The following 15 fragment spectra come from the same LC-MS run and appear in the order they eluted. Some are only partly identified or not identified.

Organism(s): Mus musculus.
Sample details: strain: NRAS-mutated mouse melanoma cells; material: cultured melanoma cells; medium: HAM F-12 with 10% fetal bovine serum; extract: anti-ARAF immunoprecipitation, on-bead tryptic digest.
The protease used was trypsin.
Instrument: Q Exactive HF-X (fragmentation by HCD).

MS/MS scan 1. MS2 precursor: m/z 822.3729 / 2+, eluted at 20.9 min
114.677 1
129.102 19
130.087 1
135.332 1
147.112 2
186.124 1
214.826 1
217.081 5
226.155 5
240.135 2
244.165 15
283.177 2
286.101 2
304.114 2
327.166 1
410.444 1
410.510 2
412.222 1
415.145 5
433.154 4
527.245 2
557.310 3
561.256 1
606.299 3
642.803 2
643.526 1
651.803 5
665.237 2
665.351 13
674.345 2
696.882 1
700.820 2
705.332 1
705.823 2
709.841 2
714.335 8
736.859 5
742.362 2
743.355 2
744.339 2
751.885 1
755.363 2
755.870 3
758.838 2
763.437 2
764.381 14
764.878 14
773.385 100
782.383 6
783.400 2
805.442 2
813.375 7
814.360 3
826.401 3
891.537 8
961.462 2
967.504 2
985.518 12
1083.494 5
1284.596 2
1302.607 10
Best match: TDSEKPFRGSQS[+79.9663]PK (fairly high, 85%) / TDSEKPFRGS[+79.9663]QSPK (very low, 15%)
Too few site-determining ions to place the modification firmly.
Mods: phosphorylation on S12; Monoisotopic mass: 1642.7352 Da; Intensity explained: 69%; Order not fixed by the main ion series: T1-D2, P6-R8, G9-S12
What each peak is (top candidate):
- 129.102: y_1-H2O
- 130.087: y_1-NH3
- 147.112: y_1
- 217.081: b_2
- 226.155: y_2-H2O
- 244.165: y_2
- 286.101: b_3-H2O
- 304.114: b_3
- 415.145: b_4-H2O
- 433.154: b_4
- 557.310: y_10-H3PO4++
- 606.299: y_10++
- 651.803: b_12-H3PO4++
- 665.351: y_12-H3PO4++
- 705.332: y_12-H2O++
- 705.823: y_12-NH3++
- 714.335: y_12++
- 773.385: prec-H3PO4++
- 813.375: prec-H2O++
- 961.462: b_8
- 985.518: y_9-H3PO4
- 1083.494: y_9
- 1302.607: b_12-H3PO4

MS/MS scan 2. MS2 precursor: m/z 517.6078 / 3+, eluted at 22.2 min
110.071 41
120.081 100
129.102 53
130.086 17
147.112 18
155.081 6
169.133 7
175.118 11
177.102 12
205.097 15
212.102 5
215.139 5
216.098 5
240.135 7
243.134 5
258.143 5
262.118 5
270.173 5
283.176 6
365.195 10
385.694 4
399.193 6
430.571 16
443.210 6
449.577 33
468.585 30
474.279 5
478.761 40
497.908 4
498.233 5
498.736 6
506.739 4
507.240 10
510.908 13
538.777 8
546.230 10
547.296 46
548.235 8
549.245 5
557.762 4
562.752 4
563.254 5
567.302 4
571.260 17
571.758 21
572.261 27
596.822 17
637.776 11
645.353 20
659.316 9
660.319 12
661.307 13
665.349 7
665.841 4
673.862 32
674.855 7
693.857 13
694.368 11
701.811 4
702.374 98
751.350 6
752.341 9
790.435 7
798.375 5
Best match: FGGPVHHQAQR[+14.0157]FR (medium, 80%)
What each peak is:
- 110.071: immonium H
- 120.081: immonium F
- 155.081: internal GP
- 175.118: y_1
- 177.102: a_2
- 205.097: b_2
- 212.102: internal GGP
- 262.118: b_3
- 430.571: y_10+++
- 449.577: y_11+++
- 468.585: y_12+++
- 478.761: y_7++
- 538.777: y_8-NH3++
- 547.296: y_8++
- 596.822: y_9++
- 645.353: y_10++
- 665.349: y_11-NH3++
- 673.862: y_11++
- 693.857: y_12-NH3++
- 702.374: y_12++

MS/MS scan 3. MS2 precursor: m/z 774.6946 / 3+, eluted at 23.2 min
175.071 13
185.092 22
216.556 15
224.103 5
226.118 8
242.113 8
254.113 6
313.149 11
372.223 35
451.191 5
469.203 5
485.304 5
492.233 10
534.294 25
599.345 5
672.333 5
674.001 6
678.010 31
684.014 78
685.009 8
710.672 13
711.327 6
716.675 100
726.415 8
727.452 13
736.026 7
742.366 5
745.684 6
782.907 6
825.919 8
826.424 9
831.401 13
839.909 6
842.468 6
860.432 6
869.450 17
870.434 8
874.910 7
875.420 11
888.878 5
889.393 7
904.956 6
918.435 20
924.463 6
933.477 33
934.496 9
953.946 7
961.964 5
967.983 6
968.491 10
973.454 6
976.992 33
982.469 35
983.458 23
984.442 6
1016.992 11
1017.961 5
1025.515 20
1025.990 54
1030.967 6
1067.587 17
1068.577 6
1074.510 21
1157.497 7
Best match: SSPSGASSPRSSS[+79.9663]PQDKNLPQK (low, 60%) / SSPSGASSPRS[+79.9663]SSPQDKNLPQK (very low, 25%) / SSPSGASSPRSS[+79.9663]SPQDKNLPQK (very low, 10%)
Too few site-determining ions to place the modification firmly.
What each peak is (top candidate):
- 175.071: b_2
- 185.092: internal SP
- 224.103: internal PSG-H2O
- 226.118: internal PQ
- 242.113: internal PSG
- 254.113: b_3-H2O
- 313.149: internal PSGA
- 372.223: y_3
- 469.203: b_6-H2O
- 485.304: y_4
- 492.233: b_11-H2O++
- 534.294: y_9++
- 599.345: y_5
- 716.675: y_20+++
- 727.452: y_6
- 745.684: y_21+++
- 825.919: y_15-H3PO4++
- 826.424: y_15-H3PO4++ M+1
- 831.401: y_14++
- 842.468: y_7
- 869.450: y_16-H3PO4++
- 874.910: y_15++
- 875.420: y_15++ M+1
- 904.956: y_17-H3PO4++
- 918.435: y_16++
- 933.477: y_18-H3PO4++
- 953.946: y_17++
- 973.454: y_18-H2O++
- 976.992: y_19-H3PO4++
- 982.469: y_18++
- 983.458: b_11-H2O
- 984.442: b_11-NH3
- 1016.992: y_19-H2O++
- 1025.515: y_20-H3PO4++
- 1025.990: y_19++
- 1067.587: y_9
- 1074.510: y_20++
- 1157.497: b_13-H3PO4

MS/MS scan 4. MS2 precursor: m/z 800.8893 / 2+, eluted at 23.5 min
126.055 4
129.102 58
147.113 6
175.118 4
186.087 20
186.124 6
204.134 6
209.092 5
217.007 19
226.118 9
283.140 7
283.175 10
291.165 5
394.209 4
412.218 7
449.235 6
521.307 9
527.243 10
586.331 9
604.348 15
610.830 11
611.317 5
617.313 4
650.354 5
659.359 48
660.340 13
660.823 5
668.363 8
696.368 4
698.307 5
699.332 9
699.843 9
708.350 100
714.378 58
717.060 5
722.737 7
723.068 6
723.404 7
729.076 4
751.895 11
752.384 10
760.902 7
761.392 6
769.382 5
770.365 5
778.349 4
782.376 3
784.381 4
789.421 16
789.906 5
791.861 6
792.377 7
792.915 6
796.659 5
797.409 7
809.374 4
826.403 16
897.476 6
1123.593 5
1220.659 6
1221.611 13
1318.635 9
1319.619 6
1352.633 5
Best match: ANPPPTKT[+79.9663]PPASASGK (fairly high, 95%)
Mods: phosphorylation on T8; Monoisotopic mass: 1599.7658 Da; Intensity explained: 59%; Order not fixed by the main ion series: A1-N2, P4-T8, P9-A11, S12-A13
What each peak is:
- 129.102: y_1-H2O
- 147.113: y_1
- 186.087: b_2
- 186.124: y_2-H2O
- 204.134: y_2
- 283.140: b_3
- 291.165: y_3
- 449.235: y_5
- 521.307: internal PPPTK
- 610.830: y_13-H3PO4++
- 659.359: y_14-H3PO4++
- 696.368: y_8-H2O
- 699.332: b_14++
- 699.843: y_14-NH3++
- 708.350: y_14++
- 714.378: y_8
- 751.895: prec-H3PO4++
- 789.421: b_8-H3PO4
- 792.377: prec-NH3++
- 797.409: y_9-H3PO4
- 1220.659: y_13-H3PO4
- 1318.635: y_13

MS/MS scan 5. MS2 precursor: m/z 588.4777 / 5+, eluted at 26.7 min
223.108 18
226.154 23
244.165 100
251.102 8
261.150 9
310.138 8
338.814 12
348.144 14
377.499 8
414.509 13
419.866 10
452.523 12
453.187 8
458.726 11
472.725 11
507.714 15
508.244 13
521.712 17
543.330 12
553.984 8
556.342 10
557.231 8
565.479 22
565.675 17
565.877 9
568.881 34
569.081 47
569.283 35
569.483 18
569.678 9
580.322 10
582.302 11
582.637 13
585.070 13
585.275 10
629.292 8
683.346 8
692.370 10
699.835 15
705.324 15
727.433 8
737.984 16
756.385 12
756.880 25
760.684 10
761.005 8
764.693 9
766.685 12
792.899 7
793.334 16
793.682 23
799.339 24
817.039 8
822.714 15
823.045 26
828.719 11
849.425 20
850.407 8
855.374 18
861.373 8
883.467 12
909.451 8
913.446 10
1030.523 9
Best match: RSVS[+79.9663]HGSNHAQNAEEQRNEPSVSIPK (very low, 35%) / RS[+79.9663]VSHGSNHAQNAEEQRNEPSVSIPK (very low, 25%) / RSVSHGS[+79.9663]NHAQNAEEQRNEPSVSIPK (very low, 25%)
Too few site-determining ions to place the modification firmly.
What each peak is (top candidate):
- 226.154: y_2-H2O
- 244.165: y_2
- 348.144: b_9+++
- 414.509: b_11+++
- 452.523: b_12+++
- 453.187: b_8++
- 472.725: b_9-H3PO4++
- 508.244: b_10-H3PO4++
- 521.712: b_9++
- 557.231: b_10++
- 568.881: prec-H3PO4^5
- 569.081: prec-H3PO4^5 M+1
- 569.283: prec-H3PO4^5 M+2
- 569.483: prec-H3PO4^5 M+3
- 585.070: prec-NH3^5
- 585.275: prec-NH3^5 M+1
- 629.292: b_12-H3PO4++
- 692.370: y_12++
- 727.433: y_7
- 737.984: b_19+++
- 756.880: y_13++
- 764.693: y_21+++
- 799.339: b_21+++
- 849.425: y_15++
- 861.373: b_23+++
- 913.446: y_16++

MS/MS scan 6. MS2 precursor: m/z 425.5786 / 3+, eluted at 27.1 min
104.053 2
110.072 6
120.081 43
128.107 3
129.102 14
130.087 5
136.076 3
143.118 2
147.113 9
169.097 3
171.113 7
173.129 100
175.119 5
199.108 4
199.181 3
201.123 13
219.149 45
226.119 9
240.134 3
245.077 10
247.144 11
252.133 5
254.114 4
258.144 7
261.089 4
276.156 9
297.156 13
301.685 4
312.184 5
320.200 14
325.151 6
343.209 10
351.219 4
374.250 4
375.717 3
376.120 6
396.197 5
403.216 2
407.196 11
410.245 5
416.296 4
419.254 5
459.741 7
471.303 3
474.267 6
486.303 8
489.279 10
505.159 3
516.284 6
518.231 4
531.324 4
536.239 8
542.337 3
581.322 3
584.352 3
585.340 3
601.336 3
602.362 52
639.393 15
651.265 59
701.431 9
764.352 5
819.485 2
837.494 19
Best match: LGN[-17.0265]VAPTPAKPAR (low, 40%)
What each peak is:
- 143.118: a_2
- 171.113: b_2
- 175.119: y_1
- 240.134: a_3
- 320.200: y_6++
- 343.209: y_3
- 410.245: y_8-H2O++
- 419.254: y_8++
- 471.303: y_4
- 542.337: y_5
- 581.322: y_12++
- 639.393: y_6
- 819.485: y_8-H2O
- 837.494: y_8

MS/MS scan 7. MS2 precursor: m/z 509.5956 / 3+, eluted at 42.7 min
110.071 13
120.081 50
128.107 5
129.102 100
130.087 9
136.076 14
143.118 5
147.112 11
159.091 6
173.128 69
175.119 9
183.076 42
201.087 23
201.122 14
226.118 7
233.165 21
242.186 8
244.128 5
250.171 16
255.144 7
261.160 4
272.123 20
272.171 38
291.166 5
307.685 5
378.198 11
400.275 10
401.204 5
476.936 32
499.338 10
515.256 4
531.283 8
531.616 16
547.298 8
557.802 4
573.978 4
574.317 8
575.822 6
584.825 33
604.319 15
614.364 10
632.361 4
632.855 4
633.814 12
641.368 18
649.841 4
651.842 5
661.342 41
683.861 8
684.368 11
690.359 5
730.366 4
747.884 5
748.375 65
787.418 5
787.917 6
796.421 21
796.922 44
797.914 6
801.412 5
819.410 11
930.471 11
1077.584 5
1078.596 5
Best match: FLSRS[+79.9663]LEDVKPR (low, 50%) / FLS[+79.9663]RSLEDVKPR (low, 45%)
Too few site-determining ions to place the modification firmly.
What each peak is (top candidate):
- 120.081: immonium F
- 175.119: y_1
- 233.165: a_2
- 250.171: y_4++
- 255.144: y_2-NH3
- 261.160: b_2
- 272.171: y_2
- 307.685: y_5++
- 476.936: prec-H3PO4+++
- 499.338: y_4
- 584.825: y_10-H3PO4++
- 614.364: y_5
- 633.814: y_10++
- 641.368: y_11-H3PO4++
- 690.359: y_11++
- 930.471: b_8-H3PO4

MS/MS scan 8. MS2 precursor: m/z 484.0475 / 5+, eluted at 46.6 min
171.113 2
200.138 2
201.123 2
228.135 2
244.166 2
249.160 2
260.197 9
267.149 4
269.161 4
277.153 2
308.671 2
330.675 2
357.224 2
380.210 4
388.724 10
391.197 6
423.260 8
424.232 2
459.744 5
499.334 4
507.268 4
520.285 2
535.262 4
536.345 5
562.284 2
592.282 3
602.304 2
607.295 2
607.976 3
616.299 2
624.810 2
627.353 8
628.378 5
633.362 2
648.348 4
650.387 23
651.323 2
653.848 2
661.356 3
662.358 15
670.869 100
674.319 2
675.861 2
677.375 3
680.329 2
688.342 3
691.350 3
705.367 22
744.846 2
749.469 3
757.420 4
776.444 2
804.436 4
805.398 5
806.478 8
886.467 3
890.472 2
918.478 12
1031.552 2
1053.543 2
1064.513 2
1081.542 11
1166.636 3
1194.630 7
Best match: GLFFEHDLRGQTQEEEVRPK selected as M+1 (fairly high, 90%)
Mods: none; Monoisotopic mass: 2414.1979 Da; Intensity explained: 7%; Order not fixed by the main ion series: G1-L2, F3-E5, D7-Q13, V17-R18, P19-K20
What each peak is:
- 171.113: b_2
- 244.166: y_2
- 499.334: y_4
- 562.284: y_14+++
- 607.976: y_15+++
- 628.378: y_5
- 757.420: y_6
- 886.467: y_7

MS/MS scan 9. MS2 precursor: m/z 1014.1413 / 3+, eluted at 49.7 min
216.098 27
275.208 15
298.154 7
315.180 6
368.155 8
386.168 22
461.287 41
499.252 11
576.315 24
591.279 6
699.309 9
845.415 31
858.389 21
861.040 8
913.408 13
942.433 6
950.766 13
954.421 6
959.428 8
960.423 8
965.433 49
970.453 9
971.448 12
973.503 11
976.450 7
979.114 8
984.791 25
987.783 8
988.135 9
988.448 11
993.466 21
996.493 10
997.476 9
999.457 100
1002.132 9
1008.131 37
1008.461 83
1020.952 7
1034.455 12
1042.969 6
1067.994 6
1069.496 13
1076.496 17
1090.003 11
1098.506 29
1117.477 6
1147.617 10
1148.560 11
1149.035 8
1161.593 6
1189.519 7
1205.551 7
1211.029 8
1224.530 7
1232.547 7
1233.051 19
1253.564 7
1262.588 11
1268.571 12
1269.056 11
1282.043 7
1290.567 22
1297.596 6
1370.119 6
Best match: no peptide assigned

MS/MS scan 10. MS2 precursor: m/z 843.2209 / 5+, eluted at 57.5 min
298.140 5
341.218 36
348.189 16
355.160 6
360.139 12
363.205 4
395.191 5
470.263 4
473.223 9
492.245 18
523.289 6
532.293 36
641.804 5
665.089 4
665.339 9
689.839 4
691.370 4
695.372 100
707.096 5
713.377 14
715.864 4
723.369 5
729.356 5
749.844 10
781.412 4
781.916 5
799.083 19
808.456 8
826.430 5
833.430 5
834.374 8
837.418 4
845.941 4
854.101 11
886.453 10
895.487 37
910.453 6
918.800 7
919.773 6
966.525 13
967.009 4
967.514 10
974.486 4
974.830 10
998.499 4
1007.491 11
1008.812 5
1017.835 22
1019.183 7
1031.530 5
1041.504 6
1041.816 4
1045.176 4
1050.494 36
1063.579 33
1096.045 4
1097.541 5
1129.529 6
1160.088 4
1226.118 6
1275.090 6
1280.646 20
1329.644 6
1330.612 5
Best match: TEELKPQVEEKHLEELEEKSAT[+79.9663]PPPAEPASLPQEPPK (medium, 65%) / TEELKPQVEEKHLEELEEKS[+79.9663]ATPPPAEPASLPQEPPK (very low, 30%)
Too few site-determining ions to place the modification firmly.
What each peak is (top candidate):
- 298.140: internal PAE
- 341.218: y_3
- 348.189: y_6++
- 355.160: internal PQE
- 360.139: b_3
- 363.205: internal PPPA
- 395.191: internal PPAE
- 470.263: y_4
- 473.223: b_4
- 492.245: internal PPPAE
- 523.289: y_10-H2O++
- 532.293: y_10++
- 695.372: y_6
- 715.864: b_12-H2O++
- 781.412: b_13++
- 781.916: b_13++ M+1
- 808.456: y_7
- 826.430: b_7
- 837.418: b_14-NH3++
- 845.941: b_14++
- 895.487: y_8
- 910.453: b_15++
- 966.525: y_9
- 967.009: b_16++
- 1007.491: b_26+++
- 1031.530: b_17++
- 1050.494: b_27+++
- 1063.579: y_10
- 1096.045: b_18++
- 1160.088: b_19++
- 1280.646: b_22-H3PO4++
- 1329.644: b_22++

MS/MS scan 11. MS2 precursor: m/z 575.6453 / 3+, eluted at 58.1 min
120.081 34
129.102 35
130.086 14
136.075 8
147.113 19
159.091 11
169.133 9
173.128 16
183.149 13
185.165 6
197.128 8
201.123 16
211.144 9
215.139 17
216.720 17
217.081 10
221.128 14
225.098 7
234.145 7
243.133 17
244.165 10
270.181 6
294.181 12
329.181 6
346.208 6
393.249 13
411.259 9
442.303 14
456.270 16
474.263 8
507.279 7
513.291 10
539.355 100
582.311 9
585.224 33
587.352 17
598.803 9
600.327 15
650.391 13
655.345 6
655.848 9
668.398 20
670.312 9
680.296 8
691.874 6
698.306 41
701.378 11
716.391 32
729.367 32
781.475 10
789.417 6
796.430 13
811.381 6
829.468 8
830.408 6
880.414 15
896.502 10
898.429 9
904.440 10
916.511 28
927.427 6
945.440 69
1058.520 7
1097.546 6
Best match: FGPLIVDWPHKAESK selected as M+1 (fairly high, 90%)
Mods: none; Monoisotopic mass: 1722.9093 Da; Intensity explained: 18%; Order not fixed by the main ion series: F1-G2, P3-L4, D7-W8, P9-E13
What each peak is:
- 120.081: immonium F
- 129.102: y_1-H2O
- 130.086: y_1-NH3
- 147.113: y_1
- 159.091: immonium W
- 234.145: y_2
- 507.279: y_13+++
- 598.803: y_10++
- 655.345: y_11++
- 655.848: y_11++ M+1
- 789.417: b_14++
- 796.430: y_7
- 1097.546: y_9

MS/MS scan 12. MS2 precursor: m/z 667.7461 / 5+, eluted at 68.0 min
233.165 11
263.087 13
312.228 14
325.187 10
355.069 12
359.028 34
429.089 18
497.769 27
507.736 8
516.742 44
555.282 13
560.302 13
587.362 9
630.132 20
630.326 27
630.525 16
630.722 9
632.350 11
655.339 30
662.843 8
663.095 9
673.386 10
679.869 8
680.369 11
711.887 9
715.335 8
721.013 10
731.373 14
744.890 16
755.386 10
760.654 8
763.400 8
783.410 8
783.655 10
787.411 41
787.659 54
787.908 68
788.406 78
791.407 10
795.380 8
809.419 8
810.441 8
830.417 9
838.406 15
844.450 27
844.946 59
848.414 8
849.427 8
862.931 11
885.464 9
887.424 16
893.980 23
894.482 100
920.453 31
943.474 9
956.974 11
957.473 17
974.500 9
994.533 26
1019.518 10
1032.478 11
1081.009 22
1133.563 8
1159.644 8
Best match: TSPQVLGHILKPGTTESGALSLDPSHIGDLQK, carrying a potassium ion in place of a proton (+37.956 Da) at an undetermined site (low, 40%)
What each peak is:
- 497.769: y_9++
- 555.282: y_10++
- 560.302: y_5
- 630.132: y_30^5
- 655.339: y_12++
- 673.386: y_6
- 711.887: y_13++
- 721.013: y_21+++
- 810.441: y_7
- 849.427: b_16++
- 956.974: b_19++
- 957.473: b_19++ M+1
- 974.500: y_28+++
- 994.533: y_9
- 1032.478: y_20++
- 1081.009: y_21++

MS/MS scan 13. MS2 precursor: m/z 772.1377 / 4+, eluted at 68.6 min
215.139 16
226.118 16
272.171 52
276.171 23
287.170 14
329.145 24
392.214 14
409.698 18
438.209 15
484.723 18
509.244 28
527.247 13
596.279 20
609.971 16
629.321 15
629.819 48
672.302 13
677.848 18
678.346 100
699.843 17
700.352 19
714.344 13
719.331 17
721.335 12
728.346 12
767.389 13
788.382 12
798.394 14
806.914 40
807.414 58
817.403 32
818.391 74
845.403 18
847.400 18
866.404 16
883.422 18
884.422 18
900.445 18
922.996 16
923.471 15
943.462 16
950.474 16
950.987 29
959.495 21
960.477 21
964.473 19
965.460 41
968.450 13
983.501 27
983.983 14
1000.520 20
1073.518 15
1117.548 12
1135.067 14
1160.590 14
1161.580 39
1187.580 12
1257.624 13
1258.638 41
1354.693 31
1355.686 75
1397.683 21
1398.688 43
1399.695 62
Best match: HASAAASKEDSWTLFKPPPVFPVDN[+0.9840]SSAK (fairly high, 95%)
Mods: deamidation on N25; Monoisotopic mass: 3084.5193 Da; Intensity explained: 49%; Order not fixed by the main ion series: A2-A5, K8-D10, S11-W12, T13-L14, F15-K16, P19-V20, V23-N25, S26-K29
What each peak is:
- 215.139: internal TL
- 276.171: internal FK
- 287.170: y_3-H2O
- 392.214: y_4
- 409.698: y_8++
- 438.209: b_5
- 484.723: b_10++
- 509.244: b_6
- 596.279: b_7
- 609.971: b_17+++
- 629.819: y_12++
- 678.346: y_13++
- 721.335: y_7
- 728.346: b_14++
- 806.914: y_15-H2O++
- 807.414: y_15-NH3++
- 818.391: y_8
- 922.996: y_17++
- 965.460: y_9
- 968.450: b_10
- 983.501: y_28+++
- 1161.580: y_11
- 1258.638: y_12
- 1355.686: y_13

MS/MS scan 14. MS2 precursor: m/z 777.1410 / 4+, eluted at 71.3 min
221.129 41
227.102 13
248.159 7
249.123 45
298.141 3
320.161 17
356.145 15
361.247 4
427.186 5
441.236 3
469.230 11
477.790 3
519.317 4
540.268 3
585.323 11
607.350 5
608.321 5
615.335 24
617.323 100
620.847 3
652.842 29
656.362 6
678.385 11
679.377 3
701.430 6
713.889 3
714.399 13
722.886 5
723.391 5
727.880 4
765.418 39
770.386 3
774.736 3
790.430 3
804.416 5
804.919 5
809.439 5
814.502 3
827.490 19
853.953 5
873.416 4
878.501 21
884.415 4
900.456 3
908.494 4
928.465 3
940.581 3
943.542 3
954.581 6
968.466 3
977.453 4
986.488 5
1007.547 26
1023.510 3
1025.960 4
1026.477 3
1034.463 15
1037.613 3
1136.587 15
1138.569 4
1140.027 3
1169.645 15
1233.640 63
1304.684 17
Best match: YLRFTQVDDNKEEEGENPLLVPLEEK selected as M+1 (fairly high, 90%)
Mods: none; Monoisotopic mass: 3103.5350 Da; Intensity explained: 15%; Order not fixed by the main ion series: Y1-Q6, N10-E14, G15-E16, P22-K26
What each peak is:
- 519.317: y_9++
- 615.335: y_5
- 714.399: y_6
- 809.439: b_6
- 827.490: y_7
- 884.415: b_14++
- 908.494: b_7
- 940.581: y_8
- 977.453: b_16++
- 1023.510: b_8
- 1025.960: b_17-NH3++
- 1034.463: b_17++
- 1037.613: y_9
- 1138.569: b_9

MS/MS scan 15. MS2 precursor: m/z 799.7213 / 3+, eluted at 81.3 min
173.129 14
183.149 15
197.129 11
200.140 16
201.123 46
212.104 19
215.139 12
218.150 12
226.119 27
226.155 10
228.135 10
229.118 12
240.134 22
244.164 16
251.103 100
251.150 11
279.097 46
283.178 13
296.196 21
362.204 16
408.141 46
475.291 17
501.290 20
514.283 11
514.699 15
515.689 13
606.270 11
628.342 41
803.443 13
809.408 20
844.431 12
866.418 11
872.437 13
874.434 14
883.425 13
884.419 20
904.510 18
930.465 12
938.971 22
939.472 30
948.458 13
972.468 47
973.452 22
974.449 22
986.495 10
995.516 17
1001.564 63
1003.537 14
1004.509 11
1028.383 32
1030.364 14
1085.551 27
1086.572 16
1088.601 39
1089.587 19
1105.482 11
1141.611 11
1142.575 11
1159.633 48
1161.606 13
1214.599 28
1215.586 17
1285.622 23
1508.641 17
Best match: DYEIENQNPLASPTNTLLGSAK with a sodium ion in place of a proton (+21.982 Da) (unlocalised) (fairly high, 90%)
What each peak is:
- 197.129: internal TL-H2O
- 200.140: y_2-H2O
- 201.123: y_2-NH3
- 212.104: internal NP
- 215.139: internal TL
- 218.150: y_2
- 251.103: a_2
- 279.097: b_2
- 362.204: y_4
- 408.141: b_3
- 475.291: y_5
- 501.290: y_10++
- 904.510: y_9
- 930.465: y_18-NH3++
- 938.971: y_18++
- 939.472: y_18++ M+1
- 995.516: y_19++
- 1001.564: y_10
- 1088.601: y_11
- 1159.633: y_12